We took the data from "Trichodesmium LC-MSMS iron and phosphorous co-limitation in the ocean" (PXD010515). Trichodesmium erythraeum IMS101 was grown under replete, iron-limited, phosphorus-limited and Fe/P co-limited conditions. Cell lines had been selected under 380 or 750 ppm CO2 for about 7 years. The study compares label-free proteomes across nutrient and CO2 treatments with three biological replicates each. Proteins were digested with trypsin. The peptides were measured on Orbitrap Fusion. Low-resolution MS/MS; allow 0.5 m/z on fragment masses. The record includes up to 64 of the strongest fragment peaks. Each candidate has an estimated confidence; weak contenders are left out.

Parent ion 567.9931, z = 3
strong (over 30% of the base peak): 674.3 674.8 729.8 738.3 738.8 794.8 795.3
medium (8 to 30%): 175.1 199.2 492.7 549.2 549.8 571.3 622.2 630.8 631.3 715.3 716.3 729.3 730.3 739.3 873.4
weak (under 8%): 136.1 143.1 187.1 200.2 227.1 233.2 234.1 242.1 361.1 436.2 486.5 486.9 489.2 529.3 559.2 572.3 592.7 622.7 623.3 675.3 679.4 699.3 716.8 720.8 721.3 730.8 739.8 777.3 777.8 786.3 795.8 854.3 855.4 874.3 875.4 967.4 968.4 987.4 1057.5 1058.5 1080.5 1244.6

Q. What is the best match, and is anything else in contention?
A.
1) ILQSYIIRPENTVR (0.99)

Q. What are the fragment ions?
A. 136.1: imm Y, 175.1: y1+, 199.2: a2+, 227.1: b2+, 436.2: y7++, 489.2: y4+, 492.7: y8++ or y12+++, 549.2: y9++, 622.2: y10-H2O++ or y10-NH3++, 630.8: y10++, 674.3: y11++, 715.3: y6+, 716.3: y6+ isotope, 729.3: y12-H2O++, 738.3: y12++, 795.3: y13++, 987.4: b8+